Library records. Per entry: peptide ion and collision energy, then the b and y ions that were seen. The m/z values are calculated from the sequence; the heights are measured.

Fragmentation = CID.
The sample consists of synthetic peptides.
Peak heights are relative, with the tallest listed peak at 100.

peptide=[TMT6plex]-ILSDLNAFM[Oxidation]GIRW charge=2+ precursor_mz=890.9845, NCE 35
788.940,100 (b(12)²⁺)
658.397,75 (b(4))
956.561,50 (b(7))
1010.488,50 (y(8))
361.198,25 (y(2))
531.304,25 (y(4))
771.481,25 (b(5))
825.408,25 (y(6))
1103.630,25 (b(8))

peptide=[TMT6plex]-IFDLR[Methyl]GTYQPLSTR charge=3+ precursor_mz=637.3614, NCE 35
653.367,100 (y(11)²⁺)
605.350,46 (b(3))
669.374,2 (b(9)²⁺)
573.336,1 (y(5))
868.483,1 (b(13)²⁺)
1022.527,1 (y(9))

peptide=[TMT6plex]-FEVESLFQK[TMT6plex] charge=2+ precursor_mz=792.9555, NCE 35
506.281,100 (b(2))
851.519,97 (y(5))
734.392,89 (b(4))
651.403,83 (y(3))
1079.630,77 (y(7))
980.561,74 (y(6))
764.487,67 (y(4))
605.350,53 (b(3))
1209.635,53 (b(8))
934.508,47 (b(6))
376.276,46 (y(1))
1081.577,46 (b(7))
1208.672,45 (y(8))
821.424,43 (b(5))
504.334,38 (y(2))
377.239,34 (b(1))
604.840,6 (y(8)²⁺)
490.784,4 (y(6)²⁺)
540.319,2 (y(7)²⁺)
426.263,1 (y(5)²⁺)

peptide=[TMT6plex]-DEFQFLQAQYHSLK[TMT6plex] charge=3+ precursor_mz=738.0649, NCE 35
576.392,100 (y(3))
713.451,90 (y(4))
896.435,60 (b(5))
749.367,49 (b(4))
376.276,47 (y(1))
489.360,42 (y(2))
876.514,41 (y(5))
862.418,38 (b(12)²⁺)
1009.519,36 (b(6))
818.901,31 (b(11)²⁺)
357.229,18 (y(4)²⁺)
1137.578,18 (b(7))
1499.737,17 (b(10))
1208.615,16 (b(8))
474.240,15 (b(2))
1004.573,15 (y(6))
1336.673,15 (b(9))
869.978,14 (y(12)²⁺)
918.960,14 (b(13)²⁺)
1075.610,14 (y(7))
538.309,13 (y(7)²⁺)
621.308,12 (b(3))
345.197,10 (b(1))
438.761,9 (y(5)²⁺)
602.338,8 (y(8)²⁺)
934.499,7 (y(13)²⁺)
658.880,5 (y(9)²⁺)
796.443,4 (y(11)²⁺)
502.790,3 (y(6)²⁺)
1203.668,3 (y(8))
1316.752,3 (y(9))
245.184,2 (y(2)²⁺)

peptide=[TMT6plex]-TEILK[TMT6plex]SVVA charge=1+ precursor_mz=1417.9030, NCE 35
1328.855,100 (b(8))
1229.787,63 (b(7))
1043.687,50 (b(5))
1130.719,38 (b(6))
686.429,8 (b(4))
732.482,6 (y(5))
573.345,5 (b(3))
845.566,5 (y(6))
958.650,5 (y(7))
460.260,3 (b(2))
1087.692,3 (y(8))

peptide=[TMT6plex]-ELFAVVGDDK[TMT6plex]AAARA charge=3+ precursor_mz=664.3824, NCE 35
466.280,100 (y(7)²⁺)
408.766,92 (y(6)²⁺)
789.471,44 (b(5))
601.838,36 (y(10)²⁺)
619.365,36 (b(3))
690.402,35 (b(4))
760.425,32 (y(13)²⁺)
837.977,32 (b(12)²⁺)
1060.588,32 (b(8))
816.525,28 (y(6))
1175.615,26 (b(9))
873.496,25 (b(13)²⁺)
230.137,24 (y(5)²⁺)
802.458,19 (b(11)²⁺)
359.213,18 (b(1))
766.940,18 (b(10)²⁺)
472.297,16 (b(2))
888.539,16 (b(6))
686.891,14 (y(12)²⁺)
552.304,12 (y(9)²⁺)
651.372,12 (y(11)²⁺)
1103.601,9 (y(9))
931.552,8 (y(7))
523.793,7 (y(8)²⁺)
388.230,6 (y(4))
459.267,6 (y(5))
1202.669,6 (y(10))
945.561,5 (b(7))
317.193,4 (y(3))
1046.579,3 (y(8))
951.546,2 (b(14)²⁺)
1372.775,2 (y(12))
246.156,1 (y(2))
1301.737,1 (y(11))

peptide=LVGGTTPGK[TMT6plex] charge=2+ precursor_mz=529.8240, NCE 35
376.276,100 (y(1))
423.748,48 (y(7)²⁺)
631.398,47 (y(4))
433.297,23 (y(2))
846.488,17 (y(7))
428.250,13 (b(5))
473.282,10 (y(8)²⁺)
732.445,10 (y(5))
270.181,7 (b(3))
789.467,7 (y(6))
213.160,5 (b(2))
316.202,5 (y(4)²⁺)
327.203,5 (b(4))
626.351,3 (b(7))
366.726,2 (y(5)²⁺)
395.237,2 (y(6)²⁺)
683.372,2 (b(8))

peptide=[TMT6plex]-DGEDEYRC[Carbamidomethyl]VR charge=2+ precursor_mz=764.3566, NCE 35
592.262,100 (y(9)²⁺)
646.288,31 (b(4))
882.425,23 (y(6))
345.197,12 (b(1))
677.301,9 (b(9)²⁺)
1183.516,9 (y(9))
531.261,8 (b(3))
775.331,7 (b(5))
441.716,6 (y(6)²⁺)
1353.594,6 (b(9))
627.767,5 (b(8)²⁺)
997.452,5 (y(7))
753.382,4 (y(5))
377.195,3 (y(5)²⁺)
434.218,3 (y(3))
563.751,2 (y(8)²⁺)
590.319,2 (y(4))
1094.495,2 (b(7))
499.230,1 (y(7)²⁺)

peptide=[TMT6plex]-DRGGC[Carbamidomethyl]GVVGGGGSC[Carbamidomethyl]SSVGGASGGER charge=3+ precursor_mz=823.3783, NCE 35
673.328,100 (b(13)²⁺)
769.337,61 (y(18)²⁺)
690.317,36 (y(8))
796.859,25 (b(15)²⁺)
889.909,15 (b(17)²⁺)
876.417,14 (y(10))
963.449,13 (y(11))
515.769,12 (b(8)²⁺)
691.292,12 (y(16)²⁺)
789.385,11 (y(9))
1062.469,11 (y(24)²⁺)
1147.508,11 (b(24)²⁺)
1030.530,10 (b(8))
572.790,9 (b(10)²⁺)
633.295,9 (y(7))
1123.480,9 (y(12))
840.375,8 (b(16)²⁺)
931.462,8 (b(7))
505.237,7 (y(5))
918.420,7 (b(18)²⁺)
1438.598,7 (y(17))
345.197,6 (b(1))
601.301,6 (b(11)²⁺)
832.393,6 (b(6))
982.449,6 (b(20)²⁺)
1345.648,6 (b(13))
544.279,5 (b(9)²⁺)
629.812,5 (b(12)²⁺)
1087.552,5 (b(9))
558.320,4 (b(3))
576.274,4 (y(6))
634.270,4 (y(14)²⁺)
662.781,4 (y(15)²⁺)
775.372,4 (b(5))
946.931,4 (b(19)²⁺)
1381.576,4 (y(16))
416.700,3 (b(6)²⁺)
466.234,3 (b(7)²⁺)
719.802,3 (y(17)²⁺)
1054.476,3 (b(22)²⁺)
1144.573,3 (b(10))
1324.555,3 (y(15))
501.298,2 (b(2))
615.341,2 (b(4))
984.418,2 (y(23)²⁺)
1025.965,2 (b(21)²⁺)
1082.987,2 (b(23)²⁺)
1201.594,2 (b(11))
1210.512,2 (y(13))
1267.533,2 (y(14))
418.204,1 (y(4))
562.243,1 (y(12)²⁺)
927.397,1 (y(21)²⁺)
1537.666,1 (y(18))
1592.711,1 (b(15))

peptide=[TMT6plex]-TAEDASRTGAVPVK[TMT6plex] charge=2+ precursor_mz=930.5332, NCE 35
572.397,100 (y(3))
607.875,68 (y(10)²⁺)
1288.669,61 (b(11))
646.325,53 (b(4))
1214.742,49 (y(10))
900.572,36 (y(7))
376.276,32 (y(1))
665.388,22 (y(11)²⁺)
1189.601,13 (b(10))
1484.791,13 (b(13))
671.465,10 (y(4))
531.298,9 (b(3))
742.502,9 (y(5))
799.524,9 (y(6))
960.495,9 (b(7))
1329.769,8 (y(11))
693.365,6 (b(12)²⁺)
717.362,5 (b(5))
765.428,5 (y(13)²⁺)
804.394,5 (b(6))
1143.705,5 (y(9))
1529.849,5 (y(13))
331.218,4 (b(1))
402.255,4 (b(2))
475.344,4 (y(2))
595.304,4 (b(10)²⁺)
644.838,4 (b(11)²⁺)
729.909,4 (y(12)²⁺)
742.899,4 (b(13)²⁺)
1056.673,4 (y(8))
1061.542,4 (b(8))
1458.811,4 (y(12))
1118.564,3 (b(9))
528.840,1 (y(8)²⁺)

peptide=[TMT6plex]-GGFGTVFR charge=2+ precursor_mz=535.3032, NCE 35
748.419,100 (b(6))
895.488,54 (b(7))
649.351,50 (b(5))
175.119,24 (y(1))
783.415,11 (y(7))
491.282,9 (b(3))
579.325,8 (y(5))
548.303,7 (b(4))
287.192,6 (b(1))
322.187,6 (y(2))
344.213,5 (b(2))
726.393,5 (y(6))
421.256,4 (y(3))
261.655,3 (y(4)²⁺)
522.303,3 (y(4))

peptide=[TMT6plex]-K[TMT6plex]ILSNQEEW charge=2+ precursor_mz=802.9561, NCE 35
700.512,100 (b(2))
636.390,43 (b(7)²⁺)
571.869,13 (b(6)²⁺)
587.428,9 (b(1))
813.596,7 (b(3))
507.839,5 (b(5)²⁺)
1014.671,5 (b(5))
1271.772,5 (b(7))
1142.730,4 (b(6))
900.628,3 (b(4))
450.818,2 (b(4)²⁺)
1400.815,2 (b(8))
905.400,1 (y(7))